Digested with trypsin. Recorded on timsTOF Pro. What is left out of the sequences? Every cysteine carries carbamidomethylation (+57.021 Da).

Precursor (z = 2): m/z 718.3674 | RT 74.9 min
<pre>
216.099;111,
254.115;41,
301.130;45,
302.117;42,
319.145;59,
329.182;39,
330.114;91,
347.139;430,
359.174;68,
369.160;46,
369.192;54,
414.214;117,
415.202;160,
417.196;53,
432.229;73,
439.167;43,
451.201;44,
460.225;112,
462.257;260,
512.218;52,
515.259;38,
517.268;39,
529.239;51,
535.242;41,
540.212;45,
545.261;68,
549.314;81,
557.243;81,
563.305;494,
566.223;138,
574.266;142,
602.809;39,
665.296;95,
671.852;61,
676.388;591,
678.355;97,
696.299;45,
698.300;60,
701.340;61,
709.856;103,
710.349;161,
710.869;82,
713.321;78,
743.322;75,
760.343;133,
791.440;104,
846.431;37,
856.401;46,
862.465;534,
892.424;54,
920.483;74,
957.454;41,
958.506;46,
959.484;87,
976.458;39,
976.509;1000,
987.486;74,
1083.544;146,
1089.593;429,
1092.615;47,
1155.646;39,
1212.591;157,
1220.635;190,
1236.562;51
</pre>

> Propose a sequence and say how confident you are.
TNMINWITSEVK [confident]

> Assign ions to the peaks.
| m/z | ion |
|---|---|
| 976.509 | y8 |
| 676.388 | y6 |
| 862.465 | y7 |
| 563.305 | y5 |
| 347.139 | b3 |
| 1089.593 | y9 |
| 462.257 | y4 |
| 1220.635 | y10 |
| 574.266 | b5 |
| 760.343 | b6 |
| 414.214 | internal INW |
| 460.225 | b4 |
| 216.099 | b2 |
| 709.856 | parent-NH3++ |
| 330.114 | b3-NH3 |
| 959.484 | y8-NH3 |
| 557.243 | b5-NH3 |
| 743.322 | b6-NH3 |
| 432.229 | a4 |
| 359.174 | internal NMI |
| 319.145 | a3 |
| 417.196 | internal TSEV |
| 856.401 | b7-NH3 |
| 958.506 | y8-H2O |
| 301.130 | internal NW |
| 957.454 | b8-NH3 |
| 515.259 | internal NWIT |

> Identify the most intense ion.
The peak at m/z 976.509 is y8: the last 8 residues (NWITSEVK), charge 1+.

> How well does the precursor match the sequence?
The computed m/z is 718.3661; the error is therefore +1.8 ppm.

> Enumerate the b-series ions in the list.
b2, b3, b4, b5 and b6.